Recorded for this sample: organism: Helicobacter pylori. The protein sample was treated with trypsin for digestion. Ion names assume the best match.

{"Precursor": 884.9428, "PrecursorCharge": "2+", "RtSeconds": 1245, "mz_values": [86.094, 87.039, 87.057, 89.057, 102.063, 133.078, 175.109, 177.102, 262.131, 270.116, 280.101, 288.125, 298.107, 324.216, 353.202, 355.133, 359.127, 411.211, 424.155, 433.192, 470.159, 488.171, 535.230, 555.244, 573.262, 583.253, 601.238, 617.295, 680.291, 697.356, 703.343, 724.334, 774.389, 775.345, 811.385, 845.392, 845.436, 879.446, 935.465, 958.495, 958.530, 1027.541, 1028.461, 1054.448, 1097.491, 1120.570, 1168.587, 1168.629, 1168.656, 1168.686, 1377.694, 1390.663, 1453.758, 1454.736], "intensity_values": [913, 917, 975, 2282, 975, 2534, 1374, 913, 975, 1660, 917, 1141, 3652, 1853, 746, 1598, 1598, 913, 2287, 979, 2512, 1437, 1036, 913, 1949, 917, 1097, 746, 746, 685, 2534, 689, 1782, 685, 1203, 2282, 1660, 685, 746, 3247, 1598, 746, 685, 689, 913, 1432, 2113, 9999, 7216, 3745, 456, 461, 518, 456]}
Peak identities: {"y6": 703.343, "y7": 774.389, "y9": 958.495, "y11": 1168.656, "y14": 1453.758, "b4": 488.171, "b7": 811.385, "b3-H2O": 355.133, "b4-H2O": 470.159, "b5-H2O": 583.253, "b6-H2O": 680.291, "imm L/I": 86.094}
Potential peptides: {"EWGDIPIIAAGGIWDR": "very likely, 90%"}
Modifications: none
Formula: C82H121N21O23
Monoisotopic mass: 1767.8944 Da
Precursor mass error: -13.2 ppm
Share of listed intensity explained: 28%
Protein match: 2-nitropropane dioxygenase (AA973_02810, A0A1A9HAH7)
Species: Helicobacter pylori
Observed mass: 1767.871 Da
Residues the ladder does not order: E1-W2, G3-D4, P6-I7, I8-A9, G11-R16